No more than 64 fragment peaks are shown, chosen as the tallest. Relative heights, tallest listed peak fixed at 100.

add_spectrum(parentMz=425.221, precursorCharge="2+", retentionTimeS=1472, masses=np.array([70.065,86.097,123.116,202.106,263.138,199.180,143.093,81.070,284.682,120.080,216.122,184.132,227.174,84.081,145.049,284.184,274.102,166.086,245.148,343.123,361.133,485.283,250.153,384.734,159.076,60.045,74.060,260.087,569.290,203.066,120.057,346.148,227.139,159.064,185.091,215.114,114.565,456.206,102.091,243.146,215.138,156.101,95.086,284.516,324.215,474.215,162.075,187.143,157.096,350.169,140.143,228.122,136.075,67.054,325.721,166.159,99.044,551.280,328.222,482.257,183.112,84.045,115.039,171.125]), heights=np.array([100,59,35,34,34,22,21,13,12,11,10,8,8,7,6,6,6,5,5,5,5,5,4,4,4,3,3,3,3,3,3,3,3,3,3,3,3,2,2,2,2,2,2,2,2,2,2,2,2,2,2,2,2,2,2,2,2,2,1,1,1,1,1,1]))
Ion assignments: 166.086 (y1+ +F), 263.138 (y2+ +P), 350.169 (y3+ +S), 227.174 (b2+ +LL), 328.222 (b3+ +T), 482.257 (b5-H2O+), 569.290 (b6-H2O+), 199.180 (a2+), 157.096 (SP-CO internal), 159.076 (TG internal), 185.091 (SP internal), 187.143 (LT-CO internal), 203.066 (DS internal), 215.138 (LT internal), 260.087 (GDS internal), 274.102 (TGD internal), 361.133 (TGDS internal), 60.045 (S immonium), 70.065 (P immonium), 74.060 (T immonium), 86.097 (L/I immonium), 120.080 (F immonium)
Proposed peptide: LLTGDSPF [possible]
Precursor neutral mass: 848.427 Da

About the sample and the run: Proteins were proteolysed with trypsin. Precursors were fragmented using HCD.